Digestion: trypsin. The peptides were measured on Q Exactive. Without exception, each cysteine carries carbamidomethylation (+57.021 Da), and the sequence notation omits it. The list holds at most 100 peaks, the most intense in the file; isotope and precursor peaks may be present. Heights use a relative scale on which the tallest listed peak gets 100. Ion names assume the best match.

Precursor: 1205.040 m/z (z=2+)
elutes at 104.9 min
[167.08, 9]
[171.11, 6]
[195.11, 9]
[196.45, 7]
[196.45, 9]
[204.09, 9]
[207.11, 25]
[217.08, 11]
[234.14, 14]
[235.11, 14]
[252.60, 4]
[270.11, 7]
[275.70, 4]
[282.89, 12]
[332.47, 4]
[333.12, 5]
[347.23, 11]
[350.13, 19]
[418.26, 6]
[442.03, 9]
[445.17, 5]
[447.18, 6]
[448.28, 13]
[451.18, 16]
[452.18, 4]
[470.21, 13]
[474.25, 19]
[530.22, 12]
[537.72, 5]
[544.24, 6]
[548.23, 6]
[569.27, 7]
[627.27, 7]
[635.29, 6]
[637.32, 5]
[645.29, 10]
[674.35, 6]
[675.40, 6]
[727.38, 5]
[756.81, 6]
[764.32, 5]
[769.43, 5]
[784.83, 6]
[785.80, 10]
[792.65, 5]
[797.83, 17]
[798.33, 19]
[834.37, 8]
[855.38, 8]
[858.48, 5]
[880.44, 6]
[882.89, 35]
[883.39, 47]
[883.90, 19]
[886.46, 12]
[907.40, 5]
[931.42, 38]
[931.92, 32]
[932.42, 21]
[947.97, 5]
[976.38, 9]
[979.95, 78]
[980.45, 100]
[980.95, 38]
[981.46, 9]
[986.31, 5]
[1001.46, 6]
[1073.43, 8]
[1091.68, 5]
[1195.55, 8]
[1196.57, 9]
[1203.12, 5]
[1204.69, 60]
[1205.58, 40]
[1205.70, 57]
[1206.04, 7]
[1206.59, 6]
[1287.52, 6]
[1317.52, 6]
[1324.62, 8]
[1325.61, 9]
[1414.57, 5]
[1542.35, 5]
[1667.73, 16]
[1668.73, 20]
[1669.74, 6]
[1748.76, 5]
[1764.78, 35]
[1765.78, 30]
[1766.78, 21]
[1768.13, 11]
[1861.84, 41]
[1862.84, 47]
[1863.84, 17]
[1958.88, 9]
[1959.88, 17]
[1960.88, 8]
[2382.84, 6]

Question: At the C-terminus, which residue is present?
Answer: K, that is, lysine.

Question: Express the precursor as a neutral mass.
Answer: M = (m/z − 1.00728) × 2 = 2408.065 Da.

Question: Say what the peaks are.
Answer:
mz,ion
980.45,y17++ isotope
979.95,y17++
1862.84,y16 isotope
883.39,y15++ isotope
1861.84,y16
980.95,y17++ 2nd isotope
931.42,y16++
1764.78,y15
882.89,y15++
931.92,y16++ isotope
1765.78,y15 isotope
207.11,a2
1766.78,y15 2nd isotope
932.42,y16++ 2nd isotope
1668.73,y14 isotope
883.90,y15++ 2nd isotope
350.13,b3
1959.88,y17 isotope
1863.84,y16 2nd isotope
451.18,b4
1667.73,y14
234.14,y2
235.11,b2
448.28,y4
530.22,b5-H2O
886.46,y7
217.08,internal DT
347.23,y3
645.29,b6
1958.88,y17
981.46,y17++ 3rd isotope
195.11,internal PP
1325.61,y11 isotope
834.37,y14++
1960.88,y17 2nd isotope
1324.62,y11
627.27,b6-H2O
548.23,b5
1669.74,y14 2nd isotope
635.29,internal PPPPMD
452.18,b4 isotope

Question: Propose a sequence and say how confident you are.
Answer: SFDTPPPPMDEGHDFYQTISK
Match confidence: 99%

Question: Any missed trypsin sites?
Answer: There are none.

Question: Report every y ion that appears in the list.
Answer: y2, y3, y4, y7, y11, y14, y15, y16 and y17.